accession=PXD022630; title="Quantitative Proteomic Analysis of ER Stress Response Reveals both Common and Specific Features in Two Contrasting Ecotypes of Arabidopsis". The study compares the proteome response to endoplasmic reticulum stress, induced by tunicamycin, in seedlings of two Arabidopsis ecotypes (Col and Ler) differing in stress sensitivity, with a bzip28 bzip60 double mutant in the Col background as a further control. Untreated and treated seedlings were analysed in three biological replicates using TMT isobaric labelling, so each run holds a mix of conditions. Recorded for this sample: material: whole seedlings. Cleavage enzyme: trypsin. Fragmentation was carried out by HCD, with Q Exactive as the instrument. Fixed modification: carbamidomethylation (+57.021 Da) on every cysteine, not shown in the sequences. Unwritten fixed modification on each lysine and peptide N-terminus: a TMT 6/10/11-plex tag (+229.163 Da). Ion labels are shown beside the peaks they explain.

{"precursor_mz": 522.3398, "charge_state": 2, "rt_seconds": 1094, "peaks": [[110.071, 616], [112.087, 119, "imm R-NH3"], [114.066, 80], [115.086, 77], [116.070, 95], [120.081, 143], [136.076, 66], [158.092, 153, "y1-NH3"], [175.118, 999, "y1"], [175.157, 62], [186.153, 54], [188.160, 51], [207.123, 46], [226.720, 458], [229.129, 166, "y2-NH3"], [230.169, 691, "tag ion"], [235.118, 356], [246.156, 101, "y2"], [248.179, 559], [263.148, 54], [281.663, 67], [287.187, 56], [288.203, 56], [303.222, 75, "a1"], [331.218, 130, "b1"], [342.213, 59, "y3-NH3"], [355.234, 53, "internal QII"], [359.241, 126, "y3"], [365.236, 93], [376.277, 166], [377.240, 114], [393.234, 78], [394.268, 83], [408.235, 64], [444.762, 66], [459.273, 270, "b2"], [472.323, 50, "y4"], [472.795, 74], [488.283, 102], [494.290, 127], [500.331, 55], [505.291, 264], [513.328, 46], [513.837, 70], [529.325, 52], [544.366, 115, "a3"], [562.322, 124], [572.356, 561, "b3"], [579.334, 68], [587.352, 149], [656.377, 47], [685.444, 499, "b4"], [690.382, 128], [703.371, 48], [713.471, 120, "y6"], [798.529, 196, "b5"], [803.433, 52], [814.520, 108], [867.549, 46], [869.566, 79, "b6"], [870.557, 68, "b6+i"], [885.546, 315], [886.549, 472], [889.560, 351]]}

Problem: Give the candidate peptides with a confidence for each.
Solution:
  TQIILAR: good, 95%
  TQLILAR: speculative, 5%